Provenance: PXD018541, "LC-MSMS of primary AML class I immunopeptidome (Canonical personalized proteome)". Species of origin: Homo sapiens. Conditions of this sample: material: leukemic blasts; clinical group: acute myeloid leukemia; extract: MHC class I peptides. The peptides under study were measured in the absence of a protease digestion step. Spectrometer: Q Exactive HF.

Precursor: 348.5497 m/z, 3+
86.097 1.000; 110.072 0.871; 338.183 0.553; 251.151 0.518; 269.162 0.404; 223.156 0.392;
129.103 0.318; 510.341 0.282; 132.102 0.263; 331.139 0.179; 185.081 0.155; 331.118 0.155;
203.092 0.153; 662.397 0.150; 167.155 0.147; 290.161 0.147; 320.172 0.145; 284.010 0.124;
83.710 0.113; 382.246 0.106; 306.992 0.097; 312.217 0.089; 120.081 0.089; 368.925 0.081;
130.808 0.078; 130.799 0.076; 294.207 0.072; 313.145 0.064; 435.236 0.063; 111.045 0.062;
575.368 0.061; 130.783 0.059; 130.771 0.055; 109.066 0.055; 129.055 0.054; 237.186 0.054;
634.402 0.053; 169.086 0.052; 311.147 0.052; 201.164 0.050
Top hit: HISPVKLHL - 99%
Modified residues: none; Molecular formula: C49H82N14O11; Error: -1.4 ppm; Cleavages seen: 7 of 8; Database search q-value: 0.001; Source protein: Intermembrane lipid transfer protein VPS13C (VPS13C, Q709C8); Residues: 3329-3337; Taxon: Homo sapiens; Residues the ladder does not order: H1-I2
Ions assigned:
imm L/I 86.097
imm H 110.072
y(1) 132.102
a(2) 223.156
b(2) 251.151
y(2) 269.162
b(3)-H2O 320.172
b(3) 338.183
y(3) 382.246
b(4) 435.236
y(4) 510.341
int. PVKLH 575.368
a(6) 634.402
b(6) 662.397